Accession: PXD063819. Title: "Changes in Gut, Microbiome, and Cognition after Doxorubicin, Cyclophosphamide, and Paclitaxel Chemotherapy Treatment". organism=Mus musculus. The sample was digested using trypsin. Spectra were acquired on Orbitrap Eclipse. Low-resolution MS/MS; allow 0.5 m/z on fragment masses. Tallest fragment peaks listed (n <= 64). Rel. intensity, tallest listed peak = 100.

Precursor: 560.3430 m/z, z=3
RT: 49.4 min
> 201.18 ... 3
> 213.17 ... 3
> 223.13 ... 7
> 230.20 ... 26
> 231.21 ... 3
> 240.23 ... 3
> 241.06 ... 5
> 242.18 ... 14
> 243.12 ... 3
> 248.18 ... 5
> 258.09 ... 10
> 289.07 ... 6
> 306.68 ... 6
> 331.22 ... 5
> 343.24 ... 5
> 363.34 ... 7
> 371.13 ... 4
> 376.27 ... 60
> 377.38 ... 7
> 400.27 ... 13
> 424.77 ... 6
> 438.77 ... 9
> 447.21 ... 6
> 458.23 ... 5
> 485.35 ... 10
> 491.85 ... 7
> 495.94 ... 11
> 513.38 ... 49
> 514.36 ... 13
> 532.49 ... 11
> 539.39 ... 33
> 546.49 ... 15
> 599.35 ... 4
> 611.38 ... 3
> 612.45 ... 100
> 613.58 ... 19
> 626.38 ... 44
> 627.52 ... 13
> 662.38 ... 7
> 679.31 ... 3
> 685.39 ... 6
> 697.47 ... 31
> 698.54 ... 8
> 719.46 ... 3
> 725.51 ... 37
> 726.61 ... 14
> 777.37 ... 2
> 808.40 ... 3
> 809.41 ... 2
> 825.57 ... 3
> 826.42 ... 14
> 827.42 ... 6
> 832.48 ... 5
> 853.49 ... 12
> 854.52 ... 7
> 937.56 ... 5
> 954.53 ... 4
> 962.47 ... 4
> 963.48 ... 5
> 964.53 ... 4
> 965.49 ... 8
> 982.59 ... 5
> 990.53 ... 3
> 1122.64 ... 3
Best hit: [TMT6plex]-LGIVLQEASYK[TMT6plex] (prob. 99%)
PTMs: a TMT 6/10/11-plex tag on the N-terminus and a TMT 6/10/11-plex tag on K11 | Formula: C72[13C]8H133N15[15N]2O21 | Calculated mass: 1678.0071 Da | Precursor error: +0.0 ppm | Explained intensity: 69% | Backbone bonds with an ion: 10 of 10 | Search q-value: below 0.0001 | Order taken from the database: none
Explained peaks:
343.24: b1+
363.34: b5++
376.27: y1+
377.38: y1+ iso1
400.27: b2+
485.35: a3+
491.85: b7++
513.38: b3+
514.36: b3+ iso1
539.39: y2+
612.45: b4+
613.58: b4+ iso1
626.38: y3+
627.52: y3+ iso1
697.47: y4+
698.54: y4+ iso1
725.51: b5+
726.61: b5+ iso1
808.40: y5-H2O+
826.42: y5+
827.42: y5+ iso1
853.49: b6+
854.52: b6+ iso1
954.53: y6+
982.59: b7+
1122.64: b9-H2O+